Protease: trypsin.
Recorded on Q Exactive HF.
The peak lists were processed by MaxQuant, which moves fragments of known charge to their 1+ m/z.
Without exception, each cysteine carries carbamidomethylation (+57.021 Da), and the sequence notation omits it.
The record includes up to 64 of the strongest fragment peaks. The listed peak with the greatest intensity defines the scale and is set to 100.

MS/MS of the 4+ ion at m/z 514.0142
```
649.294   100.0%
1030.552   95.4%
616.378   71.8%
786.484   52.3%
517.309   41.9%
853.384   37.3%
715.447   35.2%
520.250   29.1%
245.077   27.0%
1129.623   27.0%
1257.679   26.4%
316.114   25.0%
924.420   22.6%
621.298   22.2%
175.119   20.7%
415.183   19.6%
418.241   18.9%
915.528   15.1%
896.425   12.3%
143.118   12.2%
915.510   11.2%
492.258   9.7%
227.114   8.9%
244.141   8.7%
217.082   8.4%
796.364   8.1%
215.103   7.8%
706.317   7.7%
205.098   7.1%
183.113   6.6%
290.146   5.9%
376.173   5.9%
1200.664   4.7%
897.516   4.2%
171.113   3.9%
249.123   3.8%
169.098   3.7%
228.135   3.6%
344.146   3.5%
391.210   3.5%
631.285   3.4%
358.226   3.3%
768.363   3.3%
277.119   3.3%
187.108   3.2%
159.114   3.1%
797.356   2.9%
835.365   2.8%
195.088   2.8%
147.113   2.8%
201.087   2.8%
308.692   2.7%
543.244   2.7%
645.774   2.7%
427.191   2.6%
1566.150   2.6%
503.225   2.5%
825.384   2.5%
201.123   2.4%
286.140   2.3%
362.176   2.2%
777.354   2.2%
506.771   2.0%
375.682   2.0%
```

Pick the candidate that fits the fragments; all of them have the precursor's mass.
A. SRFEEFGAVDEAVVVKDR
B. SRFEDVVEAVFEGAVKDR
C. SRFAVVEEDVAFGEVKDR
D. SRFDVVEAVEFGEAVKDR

The answer is A. Series b and y, matched ions: 22 for A, 7 for B, 6 for C and 6 for D.

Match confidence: 98%
Interpreted peaks: [(175.12, "y1"), (290.15, "y2"), (418.24, "y3"), (517.31, "y4"), (616.38, "y5"), (308.69, "y5^2"), (715.45, "y6"), (358.23, "y6^2"), (786.48, "y7"), (915.53, "y8"), (1030.55, "y9"), (1129.62, "y10"), (1200.66, "y11"), (1257.68, "y12"), (244.14, "b2"), (391.21, "b3"), (520.25, "b4"), (649.29, "b5"), (796.36, "b6"), (853.38, "b7"), (427.19, "b7^2"), (924.42, "b8"), (897.52, "y8-H2O"), (506.77, "y9-H2O^2"), (227.11, "b2-NH3"), (503.23, "b4-NH3"), (631.29, "b5-H2O"), (492.26, "a4"), (621.30, "a5"), (768.36, "a6"), (825.38, "a7"), (896.43, "a8"), (143.12, "AV-CO internal"), (171.11, "AV internal"), (187.11, "VD-CO internal"), (201.09, "EA internal"), (205.10, "FG internal"), (215.10, "VD internal"), (217.08, "DE-CO internal"), (228.14, "GAV internal"), (245.08, "DE internal"), (249.12, "FE-CO internal"), (277.12, "FE internal"), (286.14, "AVD internal"), (316.11, "DEA internal"), (344.15, "VDE internal"), (415.18, "AVDE internal")]